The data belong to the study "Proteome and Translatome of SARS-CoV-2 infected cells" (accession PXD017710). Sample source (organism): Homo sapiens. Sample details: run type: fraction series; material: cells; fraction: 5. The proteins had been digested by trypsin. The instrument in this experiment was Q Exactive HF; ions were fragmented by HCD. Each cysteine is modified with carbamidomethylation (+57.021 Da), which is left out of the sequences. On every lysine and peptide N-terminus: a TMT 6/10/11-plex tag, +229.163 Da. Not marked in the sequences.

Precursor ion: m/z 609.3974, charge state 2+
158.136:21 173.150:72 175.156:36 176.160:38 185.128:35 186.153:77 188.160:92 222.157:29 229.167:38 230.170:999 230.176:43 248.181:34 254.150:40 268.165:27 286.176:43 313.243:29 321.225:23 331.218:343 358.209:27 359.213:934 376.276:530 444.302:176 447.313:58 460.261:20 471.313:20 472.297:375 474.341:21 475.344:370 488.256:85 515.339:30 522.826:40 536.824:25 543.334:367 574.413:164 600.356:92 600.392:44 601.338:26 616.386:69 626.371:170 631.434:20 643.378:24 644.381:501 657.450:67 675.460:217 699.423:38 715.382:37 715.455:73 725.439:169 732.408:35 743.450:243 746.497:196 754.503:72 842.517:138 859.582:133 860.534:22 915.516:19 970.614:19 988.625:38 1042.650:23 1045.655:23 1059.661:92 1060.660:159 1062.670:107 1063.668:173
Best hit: EIATVVK (99%)
Molecular formula: C50[13C]8H102N10[15N]2O15
Monoisotopic mass: 1216.7797 Da
Precursor mass error: +0.5 ppm
Intensity explained: 77%
Bond coverage: 6 of 6
Protein's organism: Homo sapiens
Order not fixed by the main ion series: none
Matched peaks: 185.128: int. IA, 230.170: whole tag, 268.165: int. IAT-H2O, 286.176: int. IAT, 331.218: a1, 359.213: b1, 376.276: y1, 444.302: a2, 472.297: b2, 475.344: y2, 515.339: a3, 543.334: b3, 574.413: y3, 600.392: precursor-H2O 2+, 616.386: a4, 626.371: b4-H2O, 644.381: b4, 657.450: y4-H2O, 675.460: y4, 715.455: a5, 725.439: b5-H2O, 743.450: b5, 746.497: y5, 842.517: b6, 859.582: y6